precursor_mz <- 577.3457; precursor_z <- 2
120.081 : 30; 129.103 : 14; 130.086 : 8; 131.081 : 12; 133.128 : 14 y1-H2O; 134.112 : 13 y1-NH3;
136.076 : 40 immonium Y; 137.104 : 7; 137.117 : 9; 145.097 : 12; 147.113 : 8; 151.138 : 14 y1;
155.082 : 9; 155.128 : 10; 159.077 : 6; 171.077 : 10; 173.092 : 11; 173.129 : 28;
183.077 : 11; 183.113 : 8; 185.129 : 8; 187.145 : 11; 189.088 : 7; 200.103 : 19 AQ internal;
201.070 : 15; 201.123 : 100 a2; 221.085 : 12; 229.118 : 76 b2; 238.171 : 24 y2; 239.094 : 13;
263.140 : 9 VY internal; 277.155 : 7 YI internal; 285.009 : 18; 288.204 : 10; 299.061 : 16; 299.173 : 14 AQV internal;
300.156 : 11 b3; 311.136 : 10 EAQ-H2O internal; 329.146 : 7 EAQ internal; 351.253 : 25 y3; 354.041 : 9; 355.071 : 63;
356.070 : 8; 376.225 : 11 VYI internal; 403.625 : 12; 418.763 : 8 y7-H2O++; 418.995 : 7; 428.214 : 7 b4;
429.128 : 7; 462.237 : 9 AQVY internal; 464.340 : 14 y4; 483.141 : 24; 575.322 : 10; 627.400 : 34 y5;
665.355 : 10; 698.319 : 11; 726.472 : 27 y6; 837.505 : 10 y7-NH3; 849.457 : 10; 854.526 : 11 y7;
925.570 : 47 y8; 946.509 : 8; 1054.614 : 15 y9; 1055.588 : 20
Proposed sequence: VEAQVYILSK[+4.0251] 99%
Mods: a SILAC label on K10
Cleavages seen: 9 of 9
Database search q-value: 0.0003
Stretches of unproven order: none

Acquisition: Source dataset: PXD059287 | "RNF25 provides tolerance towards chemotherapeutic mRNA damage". The sample comes from Homo sapiens. The sample: strain: HAP1; material: cells; dose: 5 µM; time: 4 hours; extract: diGly (ubiquitin remnant) peptide enrichment. The digesting enzyme was trypsin. Spectra were acquired by HCD fragmentation; the instrument was Q Exactive Plus.